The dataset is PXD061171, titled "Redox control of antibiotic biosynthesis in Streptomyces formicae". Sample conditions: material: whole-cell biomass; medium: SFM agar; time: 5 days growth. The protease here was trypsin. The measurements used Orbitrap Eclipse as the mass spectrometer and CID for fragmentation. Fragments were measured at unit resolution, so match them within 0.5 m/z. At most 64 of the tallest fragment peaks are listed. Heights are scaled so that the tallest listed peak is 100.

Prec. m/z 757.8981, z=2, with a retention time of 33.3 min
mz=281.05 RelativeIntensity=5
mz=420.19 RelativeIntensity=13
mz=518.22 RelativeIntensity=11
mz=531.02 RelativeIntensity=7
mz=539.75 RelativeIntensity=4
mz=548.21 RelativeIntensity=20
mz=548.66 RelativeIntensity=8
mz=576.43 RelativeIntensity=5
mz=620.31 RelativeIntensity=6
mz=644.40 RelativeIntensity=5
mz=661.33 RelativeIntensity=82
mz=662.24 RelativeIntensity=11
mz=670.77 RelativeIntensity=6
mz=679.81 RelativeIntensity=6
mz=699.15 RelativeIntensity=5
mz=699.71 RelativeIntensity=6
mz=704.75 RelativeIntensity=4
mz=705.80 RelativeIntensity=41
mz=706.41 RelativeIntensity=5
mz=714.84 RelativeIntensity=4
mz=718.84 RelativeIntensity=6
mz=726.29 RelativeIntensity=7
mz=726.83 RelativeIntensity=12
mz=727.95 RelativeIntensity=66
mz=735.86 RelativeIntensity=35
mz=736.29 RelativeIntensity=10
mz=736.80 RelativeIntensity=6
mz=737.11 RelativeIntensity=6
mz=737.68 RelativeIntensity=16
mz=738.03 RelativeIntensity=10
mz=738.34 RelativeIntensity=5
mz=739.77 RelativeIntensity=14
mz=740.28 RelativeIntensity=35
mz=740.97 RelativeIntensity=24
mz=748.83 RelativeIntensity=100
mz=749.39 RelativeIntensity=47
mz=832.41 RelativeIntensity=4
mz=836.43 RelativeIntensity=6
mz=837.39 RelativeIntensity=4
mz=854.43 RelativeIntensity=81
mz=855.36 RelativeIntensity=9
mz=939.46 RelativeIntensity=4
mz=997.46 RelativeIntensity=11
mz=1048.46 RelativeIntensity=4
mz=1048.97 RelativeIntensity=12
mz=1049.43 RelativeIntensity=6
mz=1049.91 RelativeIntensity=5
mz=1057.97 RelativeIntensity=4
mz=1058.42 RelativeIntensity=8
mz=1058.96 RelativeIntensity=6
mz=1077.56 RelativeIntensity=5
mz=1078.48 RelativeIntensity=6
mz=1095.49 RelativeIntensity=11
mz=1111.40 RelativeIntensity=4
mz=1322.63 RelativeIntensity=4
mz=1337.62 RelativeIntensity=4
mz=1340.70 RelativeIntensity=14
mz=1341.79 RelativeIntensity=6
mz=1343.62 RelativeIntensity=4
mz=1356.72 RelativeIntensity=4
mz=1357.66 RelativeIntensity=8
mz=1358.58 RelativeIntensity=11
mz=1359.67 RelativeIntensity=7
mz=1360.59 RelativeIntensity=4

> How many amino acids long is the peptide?
Number of residues: 10.

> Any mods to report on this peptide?
Yes, it has a TMTpro tag on the N-terminus.

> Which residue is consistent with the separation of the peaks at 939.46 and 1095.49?
Gap: 156.03 | Match: arginine (R) | Residue mass: 156.10

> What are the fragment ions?
661.33: y6
939.46: y8
1095.49: y9
420.19: b1
576.43: b2
854.43: b4
1111.40: b7
1340.70: b9
644.40: y6-NH3
1077.56: y9-H2O
1078.48: y9-NH3
836.43: b4-H2O
1322.63: b9-H2O
548.21: y9++ or a2
748.83: precursor-H2O++
662.24: y6 isotope
855.36: b4 isotope
1341.79: b9 isotope

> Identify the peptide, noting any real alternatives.
  (tmtpro)-DRYDGTVQTR - 99%

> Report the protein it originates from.
Oxidoreductase (KY5_4724, A0A291QDQ1), residues 276 to 285.

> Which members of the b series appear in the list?
b1, b2, b4, b7 and b9.

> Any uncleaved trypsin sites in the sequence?
1; cleavage was missed after R2.